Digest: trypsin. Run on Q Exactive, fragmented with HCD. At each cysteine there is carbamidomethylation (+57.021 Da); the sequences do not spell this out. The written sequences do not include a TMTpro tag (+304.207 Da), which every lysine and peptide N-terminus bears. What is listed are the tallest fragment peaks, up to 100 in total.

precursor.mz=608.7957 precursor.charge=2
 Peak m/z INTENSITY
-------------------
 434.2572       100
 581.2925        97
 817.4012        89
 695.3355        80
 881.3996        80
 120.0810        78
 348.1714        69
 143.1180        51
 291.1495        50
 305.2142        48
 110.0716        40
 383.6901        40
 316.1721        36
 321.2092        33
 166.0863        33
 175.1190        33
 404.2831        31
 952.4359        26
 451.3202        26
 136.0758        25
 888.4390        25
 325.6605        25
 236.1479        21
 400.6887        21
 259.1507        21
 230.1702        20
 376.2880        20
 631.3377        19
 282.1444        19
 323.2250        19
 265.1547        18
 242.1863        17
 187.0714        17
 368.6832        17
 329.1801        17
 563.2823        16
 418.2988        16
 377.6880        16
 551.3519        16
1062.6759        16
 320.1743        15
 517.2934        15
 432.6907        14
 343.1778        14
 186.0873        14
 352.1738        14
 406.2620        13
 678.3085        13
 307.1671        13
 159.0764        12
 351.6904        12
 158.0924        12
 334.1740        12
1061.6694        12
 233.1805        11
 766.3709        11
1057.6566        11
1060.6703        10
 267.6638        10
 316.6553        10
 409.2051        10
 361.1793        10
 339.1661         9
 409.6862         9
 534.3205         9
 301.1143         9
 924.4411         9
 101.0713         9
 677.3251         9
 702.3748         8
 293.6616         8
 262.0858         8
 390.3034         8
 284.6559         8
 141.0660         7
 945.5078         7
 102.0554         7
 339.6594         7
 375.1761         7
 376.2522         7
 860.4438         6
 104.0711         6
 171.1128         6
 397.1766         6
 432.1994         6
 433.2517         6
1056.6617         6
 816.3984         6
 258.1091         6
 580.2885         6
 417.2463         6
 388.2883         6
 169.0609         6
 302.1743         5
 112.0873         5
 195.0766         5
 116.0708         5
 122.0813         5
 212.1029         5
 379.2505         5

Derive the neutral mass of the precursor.
1215.577 Da, the result of (m/z minus 1.00728) times 2.

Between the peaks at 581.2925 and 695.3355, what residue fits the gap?
The gap amounts to 114.0430; the matching residue is asparagine (N) at residue mass 114.0429.

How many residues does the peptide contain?
Residue count: 8.

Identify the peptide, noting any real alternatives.
EM(ox)NADAVF (near certain)

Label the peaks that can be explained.
166.0863 [y1] | 265.1547 [y2] | 434.2572 [b1] | 581.2925 [b2] | 695.3355 [b3] | 766.3709 [b4] | 881.3996 [b5] | 952.4359 [b6] | 517.2934 [b2-CH4SO] | 563.2823 [b2-H2O] | 631.3377 [b3-CH4SO] | 677.3251 [b3-H2O] | 678.3085 [b3-NH3] | 702.3748 [b4-CH4SO] | 817.4012 [b5-CH4SO] | 888.4390 [b6-CH4SO] | 406.2620 [a1] | 924.4411 [a6] | 258.1091 [internal ADA] | 301.1143 [internal NAD] | 102.0554 [imm. E] | 120.0810 [imm. F] | 305.2142 [tag ion]

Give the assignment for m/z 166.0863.
It is y1 at m/z 166.0863: the last residue (F), charge 1+.